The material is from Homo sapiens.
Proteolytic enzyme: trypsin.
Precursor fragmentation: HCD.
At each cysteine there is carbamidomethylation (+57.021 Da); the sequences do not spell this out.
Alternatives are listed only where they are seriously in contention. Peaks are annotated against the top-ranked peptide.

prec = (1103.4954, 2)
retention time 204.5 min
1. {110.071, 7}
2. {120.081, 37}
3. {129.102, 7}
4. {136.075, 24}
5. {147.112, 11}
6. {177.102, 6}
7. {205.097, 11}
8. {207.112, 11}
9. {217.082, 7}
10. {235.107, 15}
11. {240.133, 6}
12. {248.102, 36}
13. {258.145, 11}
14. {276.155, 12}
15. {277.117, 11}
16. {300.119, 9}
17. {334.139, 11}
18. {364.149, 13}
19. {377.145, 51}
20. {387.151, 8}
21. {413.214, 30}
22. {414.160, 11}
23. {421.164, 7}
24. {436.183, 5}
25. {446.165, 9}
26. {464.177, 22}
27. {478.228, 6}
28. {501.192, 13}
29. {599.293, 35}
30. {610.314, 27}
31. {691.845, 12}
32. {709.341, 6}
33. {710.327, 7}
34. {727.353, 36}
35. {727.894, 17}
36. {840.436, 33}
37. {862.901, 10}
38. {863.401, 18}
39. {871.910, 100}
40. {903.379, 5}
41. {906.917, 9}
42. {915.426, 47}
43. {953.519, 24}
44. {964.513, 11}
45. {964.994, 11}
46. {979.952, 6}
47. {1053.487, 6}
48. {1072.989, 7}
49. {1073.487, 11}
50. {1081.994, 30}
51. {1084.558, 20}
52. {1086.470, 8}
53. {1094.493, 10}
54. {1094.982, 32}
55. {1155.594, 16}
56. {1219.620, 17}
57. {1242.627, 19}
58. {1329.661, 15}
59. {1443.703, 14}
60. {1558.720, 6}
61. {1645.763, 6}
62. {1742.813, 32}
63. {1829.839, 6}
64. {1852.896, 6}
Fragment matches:
ion	m/z
y1 +K	147.112
y2 +E	276.155
y3 +H	413.214
y4 +W	599.293
y5 +Q	727.353
y6 +L	840.436
y7 +L	953.519
y8 +M	1084.558
y9 +A	1155.594
y10 +S	1242.627
y11 +S	1329.661
y12 +N	1443.703
y13 +D	1558.720
y14 +S	1645.763
y15 +P	1742.813
y15++	871.910
y16 +S	1829.839
y16++	915.426
y17++ +E	979.952
y18++ +F	1053.487
b2 +[+43.0058]-GF	248.102
b3 +E	377.145
b4 +S	464.177
y1-H2O	129.102
y2-H2O	258.145
y5-H2O	709.341
y5-NH3	710.327
y15-H2O++	862.901
y15-NH3++	863.401
y16-NH3++	906.917
b4-H2O	446.165
a4	436.183
p-H2O++	1094.493
p-NH3++	1094.982
int(ES)	217.082
int(FE)	277.117
int(PSD)	300.119
int(FES)	364.149
int(SPSD)	387.151
int(PSDN)	414.160
int(PSDNS)	501.192
imm. H	110.071
imm. F	120.081
Possible sequences:
1. [+43.0058]-GFESPSDNSSAMLLQWHEK - almost certain, 99%
Mods: carbamylation on the N-terminus; Formula: C95H140N26O33S; Theoretical neutral mass: 2204.9797 Da; Explained intensity: 76%; Bond coverage: 18 of 18; Source protein: Actin-related protein 2/3 complex subunit 5 (ARPC5, O15511); Residues: 113-131; Taxon: Homo sapiens; Measured neutral mass: 2204.976 Da